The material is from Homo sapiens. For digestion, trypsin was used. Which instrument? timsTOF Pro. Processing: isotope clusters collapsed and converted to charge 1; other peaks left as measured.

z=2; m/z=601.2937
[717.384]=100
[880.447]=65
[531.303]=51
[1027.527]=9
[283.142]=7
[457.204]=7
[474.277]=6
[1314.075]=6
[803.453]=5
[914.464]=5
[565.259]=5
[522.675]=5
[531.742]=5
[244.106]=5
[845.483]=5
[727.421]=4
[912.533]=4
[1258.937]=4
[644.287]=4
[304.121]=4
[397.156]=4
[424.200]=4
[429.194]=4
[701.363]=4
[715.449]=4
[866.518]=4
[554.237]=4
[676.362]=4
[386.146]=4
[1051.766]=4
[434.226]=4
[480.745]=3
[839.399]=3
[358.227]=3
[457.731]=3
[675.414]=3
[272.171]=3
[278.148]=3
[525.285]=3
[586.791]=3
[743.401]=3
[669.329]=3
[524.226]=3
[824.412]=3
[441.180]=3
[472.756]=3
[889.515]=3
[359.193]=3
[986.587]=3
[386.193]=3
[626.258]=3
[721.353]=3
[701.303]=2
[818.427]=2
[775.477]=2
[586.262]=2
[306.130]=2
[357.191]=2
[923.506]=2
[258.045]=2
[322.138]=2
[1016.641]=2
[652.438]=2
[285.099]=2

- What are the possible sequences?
  TGYYWGWIR - 0.98

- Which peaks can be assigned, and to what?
  244.106 internal WG | 322.138 b(3) | 357.191 internal GWI | 359.193 y(5)^2 | 474.277 y(3) | 531.303 y(4) | 717.384 y(5) | 880.447 y(6)

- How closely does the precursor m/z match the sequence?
  The deviation from the calculated m/z of 601.2931 is +1.0 ppm.